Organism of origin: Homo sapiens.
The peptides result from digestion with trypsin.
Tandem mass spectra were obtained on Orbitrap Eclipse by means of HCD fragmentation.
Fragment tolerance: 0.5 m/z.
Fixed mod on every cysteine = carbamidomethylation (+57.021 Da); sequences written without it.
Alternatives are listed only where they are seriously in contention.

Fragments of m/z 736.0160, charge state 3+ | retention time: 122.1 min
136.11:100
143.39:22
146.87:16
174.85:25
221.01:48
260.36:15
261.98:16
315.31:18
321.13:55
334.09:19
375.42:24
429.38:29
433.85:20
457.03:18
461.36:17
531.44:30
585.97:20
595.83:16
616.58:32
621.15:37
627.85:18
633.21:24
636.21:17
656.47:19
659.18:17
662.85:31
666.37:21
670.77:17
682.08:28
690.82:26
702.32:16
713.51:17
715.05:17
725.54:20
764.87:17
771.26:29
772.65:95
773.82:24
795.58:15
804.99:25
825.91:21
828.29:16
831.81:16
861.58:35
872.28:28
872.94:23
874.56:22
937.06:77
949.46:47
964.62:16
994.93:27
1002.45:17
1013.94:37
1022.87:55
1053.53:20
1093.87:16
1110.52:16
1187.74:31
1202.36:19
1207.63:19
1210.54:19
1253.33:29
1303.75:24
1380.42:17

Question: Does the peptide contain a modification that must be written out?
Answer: Nope.

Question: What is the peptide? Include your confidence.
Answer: YGIESIYQAMTHFACLSSK
Probability correct: 99%

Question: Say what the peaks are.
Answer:
m/z 146.87: y1
m/z 321.13: y3
m/z 949.46: y8
m/z 1380.42: y12
m/z 690.82: y12(2+)
m/z 772.65: y13(2+)
m/z 872.28: y15(2+)
m/z 937.06: y16(2+)
m/z 662.85: y17(3+)
m/z 221.01: b2
m/z 334.09: b3
m/z 771.26: b13(2+)
m/z 136.11: imm(Y)